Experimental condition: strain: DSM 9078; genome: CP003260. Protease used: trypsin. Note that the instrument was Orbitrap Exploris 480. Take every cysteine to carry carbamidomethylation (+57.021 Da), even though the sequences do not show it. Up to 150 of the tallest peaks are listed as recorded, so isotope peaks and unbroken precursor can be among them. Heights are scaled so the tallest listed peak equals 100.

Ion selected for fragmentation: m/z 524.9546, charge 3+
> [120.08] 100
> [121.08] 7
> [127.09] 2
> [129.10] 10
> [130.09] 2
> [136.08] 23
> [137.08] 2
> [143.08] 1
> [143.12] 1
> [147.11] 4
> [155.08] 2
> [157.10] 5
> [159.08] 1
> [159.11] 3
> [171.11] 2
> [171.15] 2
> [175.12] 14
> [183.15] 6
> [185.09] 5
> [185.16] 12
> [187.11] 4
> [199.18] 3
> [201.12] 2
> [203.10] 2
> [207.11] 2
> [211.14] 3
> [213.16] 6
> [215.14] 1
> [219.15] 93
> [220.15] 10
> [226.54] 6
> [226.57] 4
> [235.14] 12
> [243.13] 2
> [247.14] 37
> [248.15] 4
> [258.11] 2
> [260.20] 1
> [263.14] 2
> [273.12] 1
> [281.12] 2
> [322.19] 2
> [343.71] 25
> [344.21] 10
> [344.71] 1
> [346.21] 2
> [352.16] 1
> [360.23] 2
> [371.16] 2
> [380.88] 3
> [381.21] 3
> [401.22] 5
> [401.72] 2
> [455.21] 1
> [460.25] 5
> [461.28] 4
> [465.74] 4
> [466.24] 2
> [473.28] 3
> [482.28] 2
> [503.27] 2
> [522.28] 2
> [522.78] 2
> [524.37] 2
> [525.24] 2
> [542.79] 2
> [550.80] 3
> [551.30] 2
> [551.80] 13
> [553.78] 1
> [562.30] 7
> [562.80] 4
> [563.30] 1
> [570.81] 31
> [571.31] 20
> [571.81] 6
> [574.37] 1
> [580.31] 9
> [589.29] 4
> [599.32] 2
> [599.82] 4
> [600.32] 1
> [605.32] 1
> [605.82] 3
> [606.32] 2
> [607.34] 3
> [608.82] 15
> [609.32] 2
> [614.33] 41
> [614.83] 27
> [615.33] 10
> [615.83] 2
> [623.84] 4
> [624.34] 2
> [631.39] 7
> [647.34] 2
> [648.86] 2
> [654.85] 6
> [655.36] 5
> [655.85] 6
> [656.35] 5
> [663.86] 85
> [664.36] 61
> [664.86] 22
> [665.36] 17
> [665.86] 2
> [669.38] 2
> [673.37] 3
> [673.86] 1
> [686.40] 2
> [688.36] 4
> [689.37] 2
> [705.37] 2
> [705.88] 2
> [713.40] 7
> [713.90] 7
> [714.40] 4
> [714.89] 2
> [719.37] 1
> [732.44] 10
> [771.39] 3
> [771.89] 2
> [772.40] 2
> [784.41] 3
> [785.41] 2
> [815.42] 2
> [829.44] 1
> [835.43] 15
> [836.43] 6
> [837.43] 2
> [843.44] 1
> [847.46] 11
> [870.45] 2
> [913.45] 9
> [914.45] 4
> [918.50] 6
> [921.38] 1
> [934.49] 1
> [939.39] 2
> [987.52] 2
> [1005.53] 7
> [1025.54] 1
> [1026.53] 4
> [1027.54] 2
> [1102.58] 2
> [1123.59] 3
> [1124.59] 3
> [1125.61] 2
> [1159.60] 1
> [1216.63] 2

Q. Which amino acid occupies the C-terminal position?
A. Arginine, symbol R.

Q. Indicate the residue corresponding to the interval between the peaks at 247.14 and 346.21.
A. Difference 99.07, in line with valine (V) (residue mass 99.07).

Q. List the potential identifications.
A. FVVSPIEDGRGQIR
Match confidence: high

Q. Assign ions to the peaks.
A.
120.08 immonium F
121.08 immonium F iso1
157.10 SP-CO internal
159.11 VS-CO internal
175.12 y1
183.15 PI-CO internal
185.09 SP internal
187.11 VS internal
211.14 PI internal
215.14 IE-CO internal
219.15 a2
220.15 a2 iso1
243.13 IE internal
247.14 b2
248.15 b2 iso1
343.71 y6^2
344.21 y6^2 iso1
344.71 y6^2 iso2
346.21 b3
401.22 y7^2
401.72 y7^2 iso1
455.21 PIED internal
465.74 y8^2
466.24 y8^2 iso1
473.28 y4
522.28 y9^2
522.78 y9^2 iso1
562.30 y10-NH3^2
562.80 y10-NH3^2 iso1
563.30 y10-NH3^2 iso2
570.81 y10^2
571.31 y10^2 iso1
571.81 y10^2 iso2
605.32 y11-H2O^2
614.33 y11^2
614.83 y11^2 iso1
615.33 y11^2 iso2
615.83 y11^2 iso3
654.85 y12-H2O^2
655.36 y12-H2O^2 iso1
663.86 y12^2
664.36 y12^2 iso1
664.86 y12^2 iso2
665.36 y12^2 iso3
669.38 y6-NH3
686.40 y6
713.40 y13^2
713.90 y13^2 iso1
714.40 y13^2 iso2
784.41 y7-NH3
785.41 y7-NH3 iso1
913.45 y8-NH3
914.45 y8-NH3 iso1
1025.54 y9-H2O
1026.53 y9-NH3
1027.54 y9-NH3 iso1
1123.59 y10-NH3
1124.59 y10-NH3 iso1

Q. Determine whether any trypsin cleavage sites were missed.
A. The peptide has 1, after R10.

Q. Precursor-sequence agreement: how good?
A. 0.0 ppm, based on a calculated m/z of 524.9546.

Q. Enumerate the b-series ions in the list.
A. b2 and b3.

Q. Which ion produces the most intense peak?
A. The peak at m/z 120.08 comes from immonium F, that is, the immonium ion of phenylalanine.